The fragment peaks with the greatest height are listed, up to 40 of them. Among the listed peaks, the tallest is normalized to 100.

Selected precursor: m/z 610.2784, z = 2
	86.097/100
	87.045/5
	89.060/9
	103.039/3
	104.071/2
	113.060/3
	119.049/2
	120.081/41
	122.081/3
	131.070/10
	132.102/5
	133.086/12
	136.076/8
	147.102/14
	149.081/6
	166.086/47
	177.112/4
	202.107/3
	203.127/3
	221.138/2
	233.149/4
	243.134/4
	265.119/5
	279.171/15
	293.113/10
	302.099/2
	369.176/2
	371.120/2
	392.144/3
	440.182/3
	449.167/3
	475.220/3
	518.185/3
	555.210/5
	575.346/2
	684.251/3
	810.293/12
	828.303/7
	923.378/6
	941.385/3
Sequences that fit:
1) YEFDEGSIIF, probability 99%
Modifications: none | Monoisotopic mass: 1218.5445 Da | Precursor mass error: -1.8 ppm | Intensity explained: 72% | Backbone bonds with an ion: 7 of 9 | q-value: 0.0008 | Order not fixed by the main ion series: Y1-E2, G6-S7
Peak assignments:
| m/z | ion |
|---|---|
| 86.097 | immonium L/I |
| 120.081 | immonium F |
| 136.076 | immonium Y |
| 166.086 | y1 |
| 265.119 | a2 |
| 279.171 | y2 |
| 293.113 | b2 |
| 302.099 | internal DEG |
| 392.144 | internal EFD |
| 440.182 | b3 |
| 449.167 | internal FDEG |
| 555.210 | b4 |
| 684.251 | b5 |
| 810.293 | b7-H2O |
| 828.303 | b7 |
| 923.378 | b8-H2O |
| 941.385 | b8 |

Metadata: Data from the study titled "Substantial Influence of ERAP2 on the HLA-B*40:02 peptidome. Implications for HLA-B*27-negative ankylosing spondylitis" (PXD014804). Sampled organism(s): Homo sapiens. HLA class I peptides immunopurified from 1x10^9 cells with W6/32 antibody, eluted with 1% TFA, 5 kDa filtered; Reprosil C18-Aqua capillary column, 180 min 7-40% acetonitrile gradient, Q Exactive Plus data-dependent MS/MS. The sample: strain: HMy2.C1R transfected with HLA-B*40:02; material: B lymphoblastoid cells; extract: HLA class I-bound peptides (W6/32 immunoaffinity, acid elution). Proteolytic digestion was not part of the sample preparation. Fragmentation used: HCD.